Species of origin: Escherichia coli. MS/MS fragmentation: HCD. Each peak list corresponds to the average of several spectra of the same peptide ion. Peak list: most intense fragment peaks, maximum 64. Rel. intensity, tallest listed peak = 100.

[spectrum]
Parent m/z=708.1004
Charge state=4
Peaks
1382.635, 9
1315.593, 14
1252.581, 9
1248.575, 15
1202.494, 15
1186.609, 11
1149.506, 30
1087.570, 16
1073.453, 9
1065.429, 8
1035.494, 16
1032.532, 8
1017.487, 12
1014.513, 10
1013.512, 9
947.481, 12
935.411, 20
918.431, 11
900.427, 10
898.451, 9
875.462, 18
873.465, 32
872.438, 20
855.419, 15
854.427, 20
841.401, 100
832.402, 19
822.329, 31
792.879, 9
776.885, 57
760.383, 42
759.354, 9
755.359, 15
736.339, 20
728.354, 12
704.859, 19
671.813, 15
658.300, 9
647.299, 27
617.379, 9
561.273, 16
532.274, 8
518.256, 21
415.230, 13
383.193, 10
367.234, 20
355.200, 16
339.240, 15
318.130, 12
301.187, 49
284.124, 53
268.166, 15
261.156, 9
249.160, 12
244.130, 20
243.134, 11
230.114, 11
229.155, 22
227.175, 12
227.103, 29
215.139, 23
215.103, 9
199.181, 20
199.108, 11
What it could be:
* ILSENESVYIPLGVIHC(+305.07)LENPGK [99%]
Molecular formula: C123H197N31O41S2
Theoretical neutral mass: 2828.3725 Da
Intensity explained: 36%
Bond coverage: 11 of 22
Annotation: 841.401 y13++; 301.187 y3; 736.339 y11++; 199.181 a2; 367.234 internal-PLGV; 854.427 b8-H2O; 872.438 b8; 832.402 y13-H2O++; 1035.494 b9; 561.273 y13+++; 1202.494 y8; 268.166 internal-PLG; 755.359 b7-H2O; 855.419 b8-NH3; 415.230 y4; 227.175 b2; 1017.487 b9-H2O; 792.879 y12++; 617.379 internal-PLGVIH; 658.300 y9++; 1065.429 y7